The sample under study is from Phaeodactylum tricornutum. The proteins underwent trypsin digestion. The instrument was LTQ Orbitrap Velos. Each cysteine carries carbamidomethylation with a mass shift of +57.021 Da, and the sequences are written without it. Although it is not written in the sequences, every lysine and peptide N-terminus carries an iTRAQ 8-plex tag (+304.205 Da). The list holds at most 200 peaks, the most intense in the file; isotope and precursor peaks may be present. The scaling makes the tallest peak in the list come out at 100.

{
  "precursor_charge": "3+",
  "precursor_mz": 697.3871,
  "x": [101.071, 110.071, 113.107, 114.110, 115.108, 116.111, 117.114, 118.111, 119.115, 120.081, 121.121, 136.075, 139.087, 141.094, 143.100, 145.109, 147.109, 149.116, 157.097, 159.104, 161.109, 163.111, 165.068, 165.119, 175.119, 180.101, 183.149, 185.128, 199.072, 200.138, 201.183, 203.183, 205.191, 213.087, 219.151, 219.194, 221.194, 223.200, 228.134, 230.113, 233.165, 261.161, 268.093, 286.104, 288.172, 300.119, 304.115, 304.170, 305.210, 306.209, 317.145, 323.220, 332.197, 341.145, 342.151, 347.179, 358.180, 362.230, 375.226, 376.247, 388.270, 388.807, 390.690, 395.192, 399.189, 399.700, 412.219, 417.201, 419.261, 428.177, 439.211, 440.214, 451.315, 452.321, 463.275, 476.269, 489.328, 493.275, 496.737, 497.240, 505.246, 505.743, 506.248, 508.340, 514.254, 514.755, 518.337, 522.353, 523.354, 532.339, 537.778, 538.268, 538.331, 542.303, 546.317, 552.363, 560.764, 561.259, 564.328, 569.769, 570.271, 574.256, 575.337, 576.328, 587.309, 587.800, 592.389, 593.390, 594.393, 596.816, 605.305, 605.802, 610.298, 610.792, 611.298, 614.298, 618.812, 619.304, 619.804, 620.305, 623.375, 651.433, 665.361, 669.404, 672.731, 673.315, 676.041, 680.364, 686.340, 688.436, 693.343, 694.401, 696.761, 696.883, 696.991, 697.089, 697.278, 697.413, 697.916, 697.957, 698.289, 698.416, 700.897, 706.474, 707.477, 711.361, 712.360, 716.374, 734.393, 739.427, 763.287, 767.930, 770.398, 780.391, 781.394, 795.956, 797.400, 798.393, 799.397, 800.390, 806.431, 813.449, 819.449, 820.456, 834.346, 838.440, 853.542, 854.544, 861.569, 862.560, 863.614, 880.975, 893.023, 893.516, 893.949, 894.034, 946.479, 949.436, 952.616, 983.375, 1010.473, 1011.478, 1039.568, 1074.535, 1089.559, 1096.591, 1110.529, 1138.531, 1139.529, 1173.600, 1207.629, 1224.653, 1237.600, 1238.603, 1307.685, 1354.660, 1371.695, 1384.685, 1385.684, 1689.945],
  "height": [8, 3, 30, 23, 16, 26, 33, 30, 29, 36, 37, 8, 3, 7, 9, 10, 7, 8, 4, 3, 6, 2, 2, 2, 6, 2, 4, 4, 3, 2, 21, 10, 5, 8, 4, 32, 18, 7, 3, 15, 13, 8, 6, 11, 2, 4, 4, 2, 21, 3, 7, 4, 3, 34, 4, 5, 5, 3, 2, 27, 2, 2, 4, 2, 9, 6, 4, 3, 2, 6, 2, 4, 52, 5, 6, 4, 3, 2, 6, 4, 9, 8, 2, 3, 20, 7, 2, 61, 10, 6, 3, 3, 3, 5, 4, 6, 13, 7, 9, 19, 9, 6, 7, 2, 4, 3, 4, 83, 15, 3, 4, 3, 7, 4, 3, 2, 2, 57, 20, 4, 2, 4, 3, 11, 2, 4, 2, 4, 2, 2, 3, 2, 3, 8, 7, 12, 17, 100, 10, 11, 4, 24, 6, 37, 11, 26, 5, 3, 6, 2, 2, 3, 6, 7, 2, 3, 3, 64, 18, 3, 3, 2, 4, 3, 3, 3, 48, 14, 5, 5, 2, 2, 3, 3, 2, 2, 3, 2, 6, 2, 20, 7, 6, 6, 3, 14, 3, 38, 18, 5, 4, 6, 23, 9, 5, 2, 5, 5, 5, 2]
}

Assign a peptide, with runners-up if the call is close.
ASTM[Oxidation]SPDQVFLAAK - 99%

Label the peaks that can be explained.
101.071 = Imm-Q | 113.107 = reporter ion | 114.110 = reporter ion | 115.108 = reporter ion | 116.111 = reporter ion | 117.114 = reporter ion | 118.111 = reporter ion | 119.115 = reporter ion | 121.121 = reporter ion | 185.128 = int LA | 200.138 = int QV-CO | 213.087 = int PD | 228.134 = int QV | 233.165 = int FL-CO | 261.161 = int FL | 300.119 = int SPD | 305.210 = tag ion | 332.197 = int FLA | 341.145 = int PDQ | 342.151 = int PDQ M+1 | 376.247 = b1 | 428.177 = int SPDQ | 440.214 = int PDQV | 451.315 = y1 | 452.321 = y1 M+1 | 463.275 = b2 | 522.353 = y2 | 523.354 = y2 M+1 | 546.317 = b3-H2O | 564.328 = b3 | 593.390 = y3 | 594.393 = y3 M+1 | 706.474 = y4 | 707.477 = y4 M+1 | 711.361 = b4 | 712.360 = b4 M+1 | 734.393 = b5-CH4SO | 770.398 = a5 | 780.391 = b5-H2O | 781.394 = b5-H2O M+1 | 798.393 = b5 | 799.397 = b5 M+1 | 853.542 = y5 | 854.544 = y5 M+1 | 946.479 = b7-CH4SO | 952.616 = y6 | 1010.473 = b7 | 1011.478 = b7 M+1 | 1074.535 = b8-CH4SO | 1110.529 = a8 | 1138.531 = b8 | 1139.529 = b8 M+1 | 1173.600 = b9-CH4SO | 1237.600 = b9 | 1238.603 = b9 M+1

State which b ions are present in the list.
b1, b2, b3, b4, b5, b7, b8 and b9.

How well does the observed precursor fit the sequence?
Referenced to the computed m/z of 697.3852, the error is +2.7 ppm.